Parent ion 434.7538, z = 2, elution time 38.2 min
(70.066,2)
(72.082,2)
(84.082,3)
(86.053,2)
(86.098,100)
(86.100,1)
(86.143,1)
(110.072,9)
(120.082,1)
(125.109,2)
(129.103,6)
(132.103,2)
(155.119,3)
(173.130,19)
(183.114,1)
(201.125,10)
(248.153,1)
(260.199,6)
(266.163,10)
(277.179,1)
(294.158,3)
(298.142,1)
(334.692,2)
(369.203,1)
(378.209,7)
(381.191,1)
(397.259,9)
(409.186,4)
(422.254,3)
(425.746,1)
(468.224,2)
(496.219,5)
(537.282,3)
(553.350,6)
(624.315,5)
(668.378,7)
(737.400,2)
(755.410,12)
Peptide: LSDGVHKI, probability 99%
Mods: none
Elemental formula: C38H65N11O12
Calculated monoisotopic mass: 867.4814 Da
Mass error: +13.4 ppm
Intensity explained: 86%
Bond coverage: 6 of 7
Protein match: Fas apoptotic inhibitory molecule 1 (FAIM, Q9NVQ4)
Residues the ladder does not order: G4-V5
Marked peaks:
- 72.082: V immonium
- 84.082: K-NH3 immonium
- 86.098: L/I immonium
- 110.072: H immonium
- 132.103: y1
- 173.130: a2
- 183.114: b2-H2O
- 201.125: b2
- 260.199: y2
- 266.163: HK internal
- 277.179: y5^2
- 294.158: GVH internal
- 298.142: b3-H2O
- 334.692: y6^2
- 369.203: b7^2
- 378.209: y7^2
- 397.259: y3
- 409.186: DGVH internal
- 422.254: GVHK internal
- 425.746: prec-H2O^2
- 553.350: y5
- 668.378: y6
- 737.400: b7
- 755.410: y7

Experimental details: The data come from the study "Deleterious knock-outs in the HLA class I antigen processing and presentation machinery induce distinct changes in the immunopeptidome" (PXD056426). The biological source of the sample is Homo sapiens. The spectra come from peptides that were not subjected to protease digestion. How were the spectra acquired? On Q Exactive HF, using HCD.